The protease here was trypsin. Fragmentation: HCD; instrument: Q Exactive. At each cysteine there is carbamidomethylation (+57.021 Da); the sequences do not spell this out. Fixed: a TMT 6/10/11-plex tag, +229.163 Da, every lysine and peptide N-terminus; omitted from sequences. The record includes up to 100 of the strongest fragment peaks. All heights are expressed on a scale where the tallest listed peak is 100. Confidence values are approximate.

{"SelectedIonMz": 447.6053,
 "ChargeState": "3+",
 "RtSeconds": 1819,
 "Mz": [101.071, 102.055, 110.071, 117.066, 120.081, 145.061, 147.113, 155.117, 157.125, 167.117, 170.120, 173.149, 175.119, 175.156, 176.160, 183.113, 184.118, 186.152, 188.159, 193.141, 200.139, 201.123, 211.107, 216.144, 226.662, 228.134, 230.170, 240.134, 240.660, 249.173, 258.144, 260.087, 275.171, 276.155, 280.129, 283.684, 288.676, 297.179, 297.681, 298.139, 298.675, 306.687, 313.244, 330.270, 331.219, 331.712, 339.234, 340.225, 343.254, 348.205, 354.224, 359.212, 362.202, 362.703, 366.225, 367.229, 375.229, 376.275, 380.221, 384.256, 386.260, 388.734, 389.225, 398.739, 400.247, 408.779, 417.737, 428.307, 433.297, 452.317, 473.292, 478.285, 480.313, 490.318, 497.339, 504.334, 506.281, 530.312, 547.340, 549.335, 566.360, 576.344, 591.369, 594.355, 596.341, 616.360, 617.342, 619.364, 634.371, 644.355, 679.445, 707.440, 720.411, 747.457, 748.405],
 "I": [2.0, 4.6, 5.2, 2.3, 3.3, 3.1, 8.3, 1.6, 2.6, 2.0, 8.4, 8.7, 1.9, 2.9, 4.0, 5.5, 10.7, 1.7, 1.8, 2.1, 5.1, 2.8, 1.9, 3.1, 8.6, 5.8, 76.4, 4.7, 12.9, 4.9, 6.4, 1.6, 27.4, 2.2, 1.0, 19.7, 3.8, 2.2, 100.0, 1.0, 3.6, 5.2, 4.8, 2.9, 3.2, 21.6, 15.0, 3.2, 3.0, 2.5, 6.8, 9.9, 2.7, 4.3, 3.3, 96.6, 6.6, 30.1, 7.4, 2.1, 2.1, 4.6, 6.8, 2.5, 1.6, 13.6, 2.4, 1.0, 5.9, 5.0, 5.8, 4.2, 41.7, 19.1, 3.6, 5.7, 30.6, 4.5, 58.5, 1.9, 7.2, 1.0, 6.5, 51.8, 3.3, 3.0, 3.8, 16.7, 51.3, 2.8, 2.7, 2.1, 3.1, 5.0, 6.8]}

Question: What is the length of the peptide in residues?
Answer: The peptide is 8 residues long.

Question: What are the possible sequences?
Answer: HLNLSGNK (firm, 99%)

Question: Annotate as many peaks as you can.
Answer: 110.071 immonium H, 117.066 internal SG-CO, 145.061 internal SG, 183.113 internal LS-H2O, 184.118 b(1)++, 200.139 internal LN-CO, 201.123 internal LS, 228.134 internal LN, 230.170 intact tag, 240.134 internal LSG-H2O, 240.660 b(2)++, 258.144 internal LSG, 288.676 b(3)-H2O++, 297.681 b(3)++, 339.234 a(1), 354.224 b(4)++, 367.229 b(1), 376.275 y(1), 388.734 b(5)-H2O++, 389.225 b(5)-NH3++, 417.737 b(6)-NH3++, 452.317 a(2), 473.292 y(2)-NH3, 480.313 b(2), 490.318 y(2), 530.312 y(3)-NH3, 547.340 y(3), 566.360 a(3), 576.344 b(3)-H2O, 594.355 b(3), 616.360 y(4)-H2O, 617.342 y(4)-NH3, 634.371 y(4), 679.445 a(4), 707.440 b(4), 747.457 y(5)

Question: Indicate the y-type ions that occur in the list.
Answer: y1, y2, y3, y4 and y5.